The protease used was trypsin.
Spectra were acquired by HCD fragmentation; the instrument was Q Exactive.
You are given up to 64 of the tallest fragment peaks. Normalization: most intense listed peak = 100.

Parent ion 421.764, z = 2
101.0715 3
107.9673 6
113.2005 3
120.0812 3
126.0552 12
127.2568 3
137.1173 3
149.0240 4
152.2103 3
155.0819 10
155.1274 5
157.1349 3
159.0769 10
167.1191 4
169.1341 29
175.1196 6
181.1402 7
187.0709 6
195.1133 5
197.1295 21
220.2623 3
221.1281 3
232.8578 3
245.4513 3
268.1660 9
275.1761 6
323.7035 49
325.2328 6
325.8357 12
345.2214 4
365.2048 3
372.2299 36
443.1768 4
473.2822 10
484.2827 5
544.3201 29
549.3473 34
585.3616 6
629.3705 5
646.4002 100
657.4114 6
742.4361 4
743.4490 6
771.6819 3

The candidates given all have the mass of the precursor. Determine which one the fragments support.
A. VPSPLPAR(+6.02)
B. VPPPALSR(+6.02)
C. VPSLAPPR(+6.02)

(B)
Matched b and y ion counts: 6 for A, 8 for B and 6 for C.

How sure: very high, 99%
Annotated peaks:
181.1402  y1 +R(+6.02)
549.3473  y5
275.1761  y5^2
646.4002  y6 +P
323.7035  y6^2
743.4490  y7 +P
372.2299  y7^2
197.1295  b2 +VP
629.3705  y6-NH3
169.1341  a2
167.1191  internal PP-CO
195.1133  internal PP